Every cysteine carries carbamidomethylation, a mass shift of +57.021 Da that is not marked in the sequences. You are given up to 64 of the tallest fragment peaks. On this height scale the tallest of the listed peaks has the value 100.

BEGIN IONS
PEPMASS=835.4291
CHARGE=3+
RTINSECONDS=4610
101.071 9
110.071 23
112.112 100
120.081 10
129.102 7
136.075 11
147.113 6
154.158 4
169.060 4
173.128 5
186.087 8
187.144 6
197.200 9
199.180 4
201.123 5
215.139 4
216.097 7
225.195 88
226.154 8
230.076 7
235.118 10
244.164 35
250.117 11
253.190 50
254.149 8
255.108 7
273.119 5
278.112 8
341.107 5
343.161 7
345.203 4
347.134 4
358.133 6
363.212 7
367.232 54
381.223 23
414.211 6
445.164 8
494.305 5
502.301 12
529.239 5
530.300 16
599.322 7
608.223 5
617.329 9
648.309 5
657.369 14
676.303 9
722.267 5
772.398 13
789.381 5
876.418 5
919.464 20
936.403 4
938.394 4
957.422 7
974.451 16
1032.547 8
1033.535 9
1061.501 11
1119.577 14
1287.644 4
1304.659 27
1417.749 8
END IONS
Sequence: [Delta:H(2)C(2)]-ILNYSQNDLIGQSLFDYLHPK
Estimated confidence: strong, 90%
Other possibilities: none
Calculated monoisotopic mass: 2503.2747 Da
Bonds covered: 16 of 20
Species: Homo sapiens
Neutral mass: 2503.265 Da
Matched peaks:
- y1, 147.113
- y2, 244.164
- y3, 381.223
- y4, 494.305
- y5, 657.369
- y6, 772.398
- y7, 919.464
- y8, 1032.547
- y9, 1119.577
- y11, 1304.659
- y12, 1417.749
- b2, 253.190
- b3, 367.232
- b4, 530.300
- b5, 617.329
- b8, 974.451
- y1-H2O, 129.102
- y2-H2O, 226.154
- y3-H2O, 363.212
- b5-H2O, 599.322
- b8-NH3, 957.422
- a1, 112.112
- a2, 225.195
- a4, 502.301
- int SL-CO, 173.128
- int GQ, 186.087
- int SL, 201.123
- int SQ, 216.097
- int ND, 230.076
- int HP, 235.118
- int NY-CO, 250.117
- int GQS-H2O, 255.108
- int GQS, 273.119
- int NY, 278.112
- int NDL, 343.161
- int QND, 358.133
- int YLH, 414.211
- int SQND, 445.164
- int DYLH, 529.239
- Imm-Q, 101.071
- Imm-H, 110.071
- Imm-F, 120.081
- Imm-Y, 136.075

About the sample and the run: Species sampled: Homo sapiens. Proteolysis was carried out with trypsin. Which instrument and fragmentation? Q Exactive and HCD.